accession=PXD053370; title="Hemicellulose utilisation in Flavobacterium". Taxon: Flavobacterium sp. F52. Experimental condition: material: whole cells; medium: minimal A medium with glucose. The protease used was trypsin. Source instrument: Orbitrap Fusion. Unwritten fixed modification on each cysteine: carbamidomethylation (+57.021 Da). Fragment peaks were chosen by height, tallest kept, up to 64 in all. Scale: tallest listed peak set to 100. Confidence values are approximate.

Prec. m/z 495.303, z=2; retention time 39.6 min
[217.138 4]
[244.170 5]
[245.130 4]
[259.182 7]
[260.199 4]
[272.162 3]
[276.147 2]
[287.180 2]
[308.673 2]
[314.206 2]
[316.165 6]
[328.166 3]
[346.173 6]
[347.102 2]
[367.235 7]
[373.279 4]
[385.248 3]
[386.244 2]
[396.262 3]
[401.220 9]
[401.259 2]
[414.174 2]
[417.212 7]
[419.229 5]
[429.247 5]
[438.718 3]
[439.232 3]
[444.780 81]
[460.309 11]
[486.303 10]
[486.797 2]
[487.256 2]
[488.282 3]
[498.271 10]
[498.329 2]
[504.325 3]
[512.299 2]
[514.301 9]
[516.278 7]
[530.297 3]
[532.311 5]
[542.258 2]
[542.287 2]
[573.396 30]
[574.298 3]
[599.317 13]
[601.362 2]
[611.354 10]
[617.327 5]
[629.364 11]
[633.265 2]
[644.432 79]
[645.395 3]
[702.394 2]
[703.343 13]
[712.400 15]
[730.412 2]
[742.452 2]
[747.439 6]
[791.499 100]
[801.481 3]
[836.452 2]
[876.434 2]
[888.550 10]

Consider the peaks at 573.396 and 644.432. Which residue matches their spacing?
Taking the difference yields 71.036, in agreement with alanine (A), residue mass 71.037.

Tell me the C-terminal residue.
Lysine (K)

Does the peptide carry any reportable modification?
No, there is none to report.

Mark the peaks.
m/z 260.199: y2
m/z 272.162: ALS internal
m/z 314.206: y6-NH3^2
m/z 316.165: PFA internal
m/z 328.166: b3-H2O
m/z 346.173: b3
m/z 373.279: y3
m/z 417.212: b4
m/z 419.229: FALS internal
m/z 429.247: PFAL internal
m/z 444.780: y8^2
m/z 460.309: y4
m/z 486.303: prec-H2O^2
m/z 486.797: prec-NH3^2
m/z 516.278: PFALS internal
m/z 530.297: b5
m/z 573.396: y5
m/z 599.317: b6-H2O
m/z 617.327: b6
m/z 629.364: PFALSI internal
m/z 644.432: y6
m/z 712.400: b7-H2O
m/z 730.412: b7
m/z 791.499: y7
m/z 888.550: y8

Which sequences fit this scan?
TPFALSIIK (99%)

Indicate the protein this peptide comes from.
Murein DD-endopeptidase MepM (mepM_3, A0AAC9D047, Flavobacterium anhuiense), residues 299 to 307; the same sequence is also encoded elsewhere (other genes: 2).